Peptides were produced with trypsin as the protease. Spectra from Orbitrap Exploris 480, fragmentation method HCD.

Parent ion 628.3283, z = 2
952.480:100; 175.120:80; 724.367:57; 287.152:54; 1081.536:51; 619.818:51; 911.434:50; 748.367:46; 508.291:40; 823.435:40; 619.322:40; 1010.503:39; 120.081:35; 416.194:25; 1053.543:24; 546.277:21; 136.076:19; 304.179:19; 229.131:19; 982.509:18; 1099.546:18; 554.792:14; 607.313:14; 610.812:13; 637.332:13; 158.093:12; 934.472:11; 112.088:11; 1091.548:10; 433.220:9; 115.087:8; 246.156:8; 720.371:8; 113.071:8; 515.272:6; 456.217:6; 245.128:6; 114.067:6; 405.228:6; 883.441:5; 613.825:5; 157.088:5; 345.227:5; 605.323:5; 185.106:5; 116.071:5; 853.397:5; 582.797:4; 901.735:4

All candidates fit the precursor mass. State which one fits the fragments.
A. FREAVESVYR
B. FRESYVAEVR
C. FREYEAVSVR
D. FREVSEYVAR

FREVSEYVAR, candidate D.

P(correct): 99%
Fragment ions: {"112.088": "immonium R-NH3", "120.081": "immonium F", "136.076": "immonium Y", "158.093": "y1-NH3", "175.120": "y1", "229.131": "y2-NH3", "246.156": "y2", "287.152": "b2-NH3", "304.179": "b2", "345.227": "y3", "405.228": "a3", "416.194": "b3-NH3", "433.220": "b3", "456.217": "b7²⁺", "508.291": "y4", "546.277": "y9-NH3²⁺", "554.792": "y9²⁺", "619.322": "b5", "619.818": "precursor-NH3²⁺", "637.332": "y5", "720.371": "a6", "724.367": "y6", "748.367": "b6", "823.435": "y7", "883.441": "a7", "911.434": "b7", "934.472": "y8-H2O", "952.480": "y8", "982.509": "a8", "1010.503": "b8", "1053.543": "a9", "1081.536": "b9", "1091.548": "y9-NH3"}